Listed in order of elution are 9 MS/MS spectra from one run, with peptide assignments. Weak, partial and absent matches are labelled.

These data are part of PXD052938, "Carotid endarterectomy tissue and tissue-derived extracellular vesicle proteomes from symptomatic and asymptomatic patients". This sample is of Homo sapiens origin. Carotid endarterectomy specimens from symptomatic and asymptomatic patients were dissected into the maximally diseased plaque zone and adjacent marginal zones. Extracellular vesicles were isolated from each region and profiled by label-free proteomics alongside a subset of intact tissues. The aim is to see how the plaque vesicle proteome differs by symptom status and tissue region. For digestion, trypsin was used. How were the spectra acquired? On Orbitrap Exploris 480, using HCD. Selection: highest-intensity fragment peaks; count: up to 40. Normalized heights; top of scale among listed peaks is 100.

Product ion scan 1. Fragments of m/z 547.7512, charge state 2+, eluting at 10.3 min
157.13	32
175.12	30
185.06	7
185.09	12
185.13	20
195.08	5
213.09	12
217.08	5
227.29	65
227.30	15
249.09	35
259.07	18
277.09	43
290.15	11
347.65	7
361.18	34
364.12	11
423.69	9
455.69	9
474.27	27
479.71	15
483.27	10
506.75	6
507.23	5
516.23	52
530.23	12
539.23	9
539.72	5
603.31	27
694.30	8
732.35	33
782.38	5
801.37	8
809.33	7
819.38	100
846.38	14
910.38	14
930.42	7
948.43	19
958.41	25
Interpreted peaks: a2 (157.13); y1 (175.12); b2 (185.13); y7 (910.38); y7-CH4SO (846.38); b5-H2O (530.23); y4-CH4SO (483.27); y7 2+ (455.69); y7-CH4SO 2+ (423.69); y5 (694.30); y6 (809.33); y5 2+ (347.65)
Rank 1: ALTDM(+15.99)PQM(+15.99)R
Estimated confidence: possible
Alternative assignments: ALTDM(+15.99)P(+15.99)QMR (unlikely)

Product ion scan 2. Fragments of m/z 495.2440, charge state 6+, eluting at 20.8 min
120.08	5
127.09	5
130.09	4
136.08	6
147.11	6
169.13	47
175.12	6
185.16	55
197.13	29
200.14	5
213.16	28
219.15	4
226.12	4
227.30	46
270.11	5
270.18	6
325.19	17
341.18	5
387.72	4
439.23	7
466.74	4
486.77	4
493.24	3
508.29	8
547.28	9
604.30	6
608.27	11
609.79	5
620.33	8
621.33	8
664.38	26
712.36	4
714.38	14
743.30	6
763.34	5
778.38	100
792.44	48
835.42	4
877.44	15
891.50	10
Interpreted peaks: a2 (169.13); b2 (197.13); y9 2+ (547.28); y10 2+ (604.30); y1 (147.11); immonium F (120.08); y1-NH3 (130.09)
Rank 1: VPGNFHVSTHSATAQPQNPDM(+15.99)THVIHK
Estimated confidence: unlikely
Alternative assignments: VPGNFHVSTHSATAQPQNP(+15.99)DMTHVIHK (unlikely)

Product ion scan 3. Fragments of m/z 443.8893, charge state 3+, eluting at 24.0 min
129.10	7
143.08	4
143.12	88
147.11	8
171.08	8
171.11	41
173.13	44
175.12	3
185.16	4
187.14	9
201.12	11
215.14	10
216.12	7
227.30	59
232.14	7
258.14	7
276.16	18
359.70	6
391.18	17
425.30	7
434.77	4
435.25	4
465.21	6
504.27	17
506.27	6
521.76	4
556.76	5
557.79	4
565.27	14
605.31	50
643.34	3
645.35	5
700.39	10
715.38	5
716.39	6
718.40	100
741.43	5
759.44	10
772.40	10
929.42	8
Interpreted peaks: a2 (173.13); y10 2+ (565.27); b2 (201.12); y8 (929.42); y8 2+ (465.21); y4 (506.27); y10-NH3 2+ (556.76); y9 2+ (521.76); y1 (175.12); y5 (643.34)
Rank 1: TVSLDNGHSFPR
Estimated confidence: probable
Cleavage: one end was not made by the enzyme
Residues the ladder does not order: T1-V2, D5-G7, S9-P11

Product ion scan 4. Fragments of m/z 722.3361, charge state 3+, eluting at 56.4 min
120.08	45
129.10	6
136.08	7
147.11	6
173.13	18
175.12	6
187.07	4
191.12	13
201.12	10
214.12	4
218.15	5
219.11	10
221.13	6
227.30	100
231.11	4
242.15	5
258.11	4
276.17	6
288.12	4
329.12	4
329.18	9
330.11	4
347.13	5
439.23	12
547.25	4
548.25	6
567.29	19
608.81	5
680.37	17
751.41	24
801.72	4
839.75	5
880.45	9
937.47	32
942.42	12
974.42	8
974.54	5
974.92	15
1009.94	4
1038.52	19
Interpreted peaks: immonium F (120.08); y8 (937.47); y6 (751.41); y4 (567.29); y9 (1038.52); a2 (173.13); y5 (680.37); y17-NH3 2+ isotope (974.92); y3 (439.23); b2 (201.12); b3 (329.18); y7 (880.45); y17-NH3 2+ (974.42); immonium Y (136.08); y1 (175.12); y2 (276.17); LQ internal (242.15); QW(+31.99) internal (347.13); GE internal (187.07); b4 (547.25); GEA internal (258.11); TGE internal (288.12)
Rank 1: SLQW(+31.99)M(+15.99)AGGTFTGEALQYTR
Estimated confidence: probable
Residues the ladder does not order: S1-L2, M5-F10

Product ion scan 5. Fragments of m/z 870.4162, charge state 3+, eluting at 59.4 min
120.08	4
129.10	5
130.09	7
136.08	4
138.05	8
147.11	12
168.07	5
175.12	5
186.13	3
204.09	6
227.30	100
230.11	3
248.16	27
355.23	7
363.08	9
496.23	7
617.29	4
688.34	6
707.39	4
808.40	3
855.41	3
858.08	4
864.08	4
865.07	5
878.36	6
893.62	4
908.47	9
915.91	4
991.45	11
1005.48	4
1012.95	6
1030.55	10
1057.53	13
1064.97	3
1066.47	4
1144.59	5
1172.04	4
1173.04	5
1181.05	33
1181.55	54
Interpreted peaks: b20 2+ isotope (1181.55); b20 2+ (1181.05); y2 (248.16); y1 (147.11); b8 (991.45); b8 2+ (496.23); y1-NH3 (130.09); b7 (878.36); y12 2+ (688.34); y1-H2O (129.10); y8 (1005.48); precursor-H2O 3+ (864.08); b10 2+ (617.29); immonium Y (136.08); b20-H2O 2+ (1172.04)
Rank 1: REEYEGNLLEAGLELERDEDTK as its M+1 isotope
Estimated confidence: probable
Residues the ladder does not order: R1-N7, L9-E10, A11-E14, L15-D20

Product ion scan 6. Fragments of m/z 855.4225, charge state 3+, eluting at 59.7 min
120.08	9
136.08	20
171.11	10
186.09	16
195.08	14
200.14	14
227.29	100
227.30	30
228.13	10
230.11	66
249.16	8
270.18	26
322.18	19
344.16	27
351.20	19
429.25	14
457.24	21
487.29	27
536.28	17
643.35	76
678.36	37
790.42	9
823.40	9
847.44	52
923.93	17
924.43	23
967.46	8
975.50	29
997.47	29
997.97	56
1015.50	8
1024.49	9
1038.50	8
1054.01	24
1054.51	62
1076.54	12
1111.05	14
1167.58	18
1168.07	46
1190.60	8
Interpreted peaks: y6 (643.35); y8 (847.44); y13 2+ (678.36); y9 (975.50); immonium Y (136.08); y6 2+ (322.18); PGPV internal (351.20); b6 (536.28); b2 (186.09); immonium F (120.08); y7 (790.42); b11 (1038.50)
Rank 1: GQPGPVGPQGYNGPP(+15.99)GLQGFP(+15.99)GLQGR
Estimated confidence: unlikely

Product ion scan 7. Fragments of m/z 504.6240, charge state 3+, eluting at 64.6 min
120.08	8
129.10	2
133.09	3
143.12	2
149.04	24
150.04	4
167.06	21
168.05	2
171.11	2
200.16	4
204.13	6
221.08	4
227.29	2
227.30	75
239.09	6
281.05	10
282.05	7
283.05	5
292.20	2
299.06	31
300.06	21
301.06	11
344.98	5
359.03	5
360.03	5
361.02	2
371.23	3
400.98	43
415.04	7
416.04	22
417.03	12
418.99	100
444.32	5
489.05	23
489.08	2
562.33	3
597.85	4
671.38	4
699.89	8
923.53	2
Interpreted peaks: y13 2+ (699.89); immonium F (120.08); y2 (204.13); y12 2+ (671.38); y11 2+ (597.85); y10 2+ (562.33); a2 (143.12); y8 (923.53); y1-H2O (129.10); b2 (171.11)
Rank 1: LGFASLHDLQLLGK
Estimated confidence: probable
Cleavage: one end was not made by the enzyme
Residues the ladder does not order: S5-L6, H7-L12, G13-K14

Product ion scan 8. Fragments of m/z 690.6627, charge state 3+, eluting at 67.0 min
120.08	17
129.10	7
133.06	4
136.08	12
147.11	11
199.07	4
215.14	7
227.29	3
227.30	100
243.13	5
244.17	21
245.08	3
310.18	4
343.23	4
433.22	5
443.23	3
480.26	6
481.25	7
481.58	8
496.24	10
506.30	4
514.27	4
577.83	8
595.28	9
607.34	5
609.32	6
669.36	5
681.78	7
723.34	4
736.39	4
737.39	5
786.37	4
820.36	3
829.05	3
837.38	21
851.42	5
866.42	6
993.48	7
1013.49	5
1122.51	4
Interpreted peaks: y7 (837.38); immonium F (120.08); y5 (595.28); a2 (215.14); y9 (993.48); y4 (480.26); b2 (243.13); y10 (1122.51); y6 (723.34); b5-H2O (514.27); b4-H2O (443.23); y7-NH3 (820.36)
Rank 1: ELAFALDTSEGVNQDTFGR
Estimated confidence: probable
Cleavage: one end was not made by the enzyme
Residues the ladder does not order: E1-L2, A3-S9, G11-V12, T16-R19

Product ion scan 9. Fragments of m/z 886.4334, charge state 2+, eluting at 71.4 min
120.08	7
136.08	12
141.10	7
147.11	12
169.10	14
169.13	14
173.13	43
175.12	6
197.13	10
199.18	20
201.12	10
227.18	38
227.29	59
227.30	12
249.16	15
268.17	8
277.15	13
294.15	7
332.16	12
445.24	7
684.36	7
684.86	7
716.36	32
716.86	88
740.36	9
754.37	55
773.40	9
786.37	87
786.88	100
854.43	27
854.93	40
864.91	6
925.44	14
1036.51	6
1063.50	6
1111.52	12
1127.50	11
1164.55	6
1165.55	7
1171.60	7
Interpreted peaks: none
Rank 1: no confident match